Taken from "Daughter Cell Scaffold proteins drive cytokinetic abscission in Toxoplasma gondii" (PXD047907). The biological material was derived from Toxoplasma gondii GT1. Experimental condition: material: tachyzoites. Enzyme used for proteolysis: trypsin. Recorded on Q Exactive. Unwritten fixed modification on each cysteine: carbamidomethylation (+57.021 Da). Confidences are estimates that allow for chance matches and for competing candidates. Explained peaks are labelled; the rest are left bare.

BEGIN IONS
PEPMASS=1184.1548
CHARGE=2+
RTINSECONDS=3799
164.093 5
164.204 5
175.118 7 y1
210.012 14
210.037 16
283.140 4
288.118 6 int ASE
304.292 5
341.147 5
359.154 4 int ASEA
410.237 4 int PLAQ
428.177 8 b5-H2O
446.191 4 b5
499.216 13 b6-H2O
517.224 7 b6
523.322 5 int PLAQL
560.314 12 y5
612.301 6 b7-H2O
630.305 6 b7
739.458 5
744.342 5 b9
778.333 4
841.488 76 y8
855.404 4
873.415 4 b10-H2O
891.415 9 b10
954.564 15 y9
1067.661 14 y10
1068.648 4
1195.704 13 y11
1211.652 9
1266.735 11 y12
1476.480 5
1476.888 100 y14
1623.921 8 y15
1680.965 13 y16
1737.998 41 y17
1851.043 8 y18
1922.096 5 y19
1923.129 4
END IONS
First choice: SASEAALGGFPLAQLLPALAQSVR
Match probability: 98%
Modified residues: none
Chemical formula: C106H175N29O32
Monoisotopic mass: 2366.2958 Da
Precursor mass error: -0.3 ppm
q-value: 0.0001
Species: Toxoplasma gondii
Precursor neutral mass: 2366.295 Da